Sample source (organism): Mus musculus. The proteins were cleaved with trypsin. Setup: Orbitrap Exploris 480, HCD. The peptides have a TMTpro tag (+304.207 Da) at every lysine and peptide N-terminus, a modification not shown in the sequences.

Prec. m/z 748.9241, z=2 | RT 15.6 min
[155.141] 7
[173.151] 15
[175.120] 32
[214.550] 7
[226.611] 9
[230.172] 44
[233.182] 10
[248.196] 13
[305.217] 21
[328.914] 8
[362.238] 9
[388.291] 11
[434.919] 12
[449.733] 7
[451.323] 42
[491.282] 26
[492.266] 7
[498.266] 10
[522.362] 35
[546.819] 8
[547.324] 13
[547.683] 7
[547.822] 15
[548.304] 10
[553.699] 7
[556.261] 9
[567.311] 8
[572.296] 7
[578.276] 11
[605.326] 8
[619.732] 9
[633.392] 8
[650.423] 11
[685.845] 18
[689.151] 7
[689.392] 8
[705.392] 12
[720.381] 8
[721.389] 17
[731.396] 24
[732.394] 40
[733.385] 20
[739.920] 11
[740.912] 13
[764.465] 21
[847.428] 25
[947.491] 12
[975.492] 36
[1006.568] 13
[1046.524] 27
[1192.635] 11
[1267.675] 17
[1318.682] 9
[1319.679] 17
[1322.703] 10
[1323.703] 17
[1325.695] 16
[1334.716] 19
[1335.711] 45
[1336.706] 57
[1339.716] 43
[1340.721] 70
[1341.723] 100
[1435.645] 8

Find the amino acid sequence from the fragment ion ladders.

Precursor: m/z 748.9241; charge: 2+; neutral mass: 1495.834 Da.

y-ion series, C-terminus onward, starting at 19.018 (water plus a proton):
y1 451.323: +432.305 = K(+304.21)
y2 522.362: +71.039 = A
y3 650.423: +128.061 = Q
y4 764.465: +114.042 = N
y? 1006.568: +242.103 = a mass that would fit N + Q
Difference between MH+ and the last y ion: 490.27 = a mass that would fit W, or A + D, or E + G, after taking off the terminal +304.21

b ladder from the N-terminus, baseline proton = 1.007:
b1 362.238: +361.231 = G with the terminal +304.21
b2 491.282: +129.044 = E
b3 548.304: +57.022 = G
b4 605.326: +57.022 = G
b5 733.385: +128.059 = Q
b6 847.428: +114.043 = N
b7 975.492: +128.064 = Q
b8 1046.524: +71.032 = A
From the final b ion to the full peptide (MH+, water subtracted): 432.31 = K(+304.21)

With a calculated mass of 1495.824 Da, GEGGQNQAK is the matched peptide.

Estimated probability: 0.99
Labelled peaks:
451.32: y1
522.36: y2
650.42: y3
764.47: y4
1006.57: y7
362.24: b1
491.28: b2
548.30: b3
605.33: b4
733.39: b5
847.43: b6
975.49: b7
1046.52: b8
633.39: y3-NH3
705.39: a5
947.49: a7
739.92: p-H2O²⁺
305.22: tag ion